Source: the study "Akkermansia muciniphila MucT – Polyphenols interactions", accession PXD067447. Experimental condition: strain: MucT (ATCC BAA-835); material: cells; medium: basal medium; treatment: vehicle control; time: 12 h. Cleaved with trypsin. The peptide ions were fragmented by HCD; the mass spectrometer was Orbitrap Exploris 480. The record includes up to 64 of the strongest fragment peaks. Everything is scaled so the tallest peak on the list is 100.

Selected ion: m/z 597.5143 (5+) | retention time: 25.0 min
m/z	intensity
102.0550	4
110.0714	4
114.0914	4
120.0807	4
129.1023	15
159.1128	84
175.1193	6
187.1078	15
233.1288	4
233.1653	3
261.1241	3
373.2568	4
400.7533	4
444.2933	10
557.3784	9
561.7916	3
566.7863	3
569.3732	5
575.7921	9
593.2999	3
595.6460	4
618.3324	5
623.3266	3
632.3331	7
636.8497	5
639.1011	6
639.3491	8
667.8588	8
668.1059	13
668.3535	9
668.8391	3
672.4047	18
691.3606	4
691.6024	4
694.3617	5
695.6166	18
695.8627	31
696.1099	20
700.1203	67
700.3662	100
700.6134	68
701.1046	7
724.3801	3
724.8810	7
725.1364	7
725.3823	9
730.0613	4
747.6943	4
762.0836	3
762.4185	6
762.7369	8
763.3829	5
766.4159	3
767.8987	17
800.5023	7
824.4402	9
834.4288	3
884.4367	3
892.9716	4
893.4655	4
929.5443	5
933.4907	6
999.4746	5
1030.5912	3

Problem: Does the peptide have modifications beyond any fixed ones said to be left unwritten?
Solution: No reportable modification.

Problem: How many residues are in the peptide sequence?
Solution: 25 residues in total.

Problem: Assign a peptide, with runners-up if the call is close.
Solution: SVEDYHRAKLHIFDNQTEKDLAVVR, 0.99

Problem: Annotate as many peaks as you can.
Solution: 159.1128 -> a2, 672.4047 -> y6, 767.8987 -> y13²⁺, 187.1078 -> b2, 444.2933 -> y4, 824.4402 -> y14²⁺, 725.3823 -> b12²⁺, 557.3784 -> y5, 800.5023 -> y7, 175.1193 -> y1, 694.3617 -> y12²⁺, 929.5443 -> y8, 636.8497 -> y11²⁺, 120.0807 -> F immonium, 893.4655 -> y15²⁺ 13C, 595.6460 -> y15³⁺, 102.0550 -> E immonium, 110.0714 -> H immonium, 400.7533 -> y7²⁺, 373.2568 -> y3, 892.9716 -> y15²⁺, 668.8391 -> b11²⁺, 1030.5912 -> y9

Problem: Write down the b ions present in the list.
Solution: b2, b11 and b12.

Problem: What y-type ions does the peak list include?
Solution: y1, y3, y4, y5, y6, y7, y8, y9, y11, y12, y13, y14 and y15.

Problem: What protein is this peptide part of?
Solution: UDP-N-acetylmuramoylalanine--D-glutamate ligase (murD, B2UPV8), residues 189 to 213.

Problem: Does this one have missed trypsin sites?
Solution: Missed cleavage count: 3; located after R7, K9 and K19.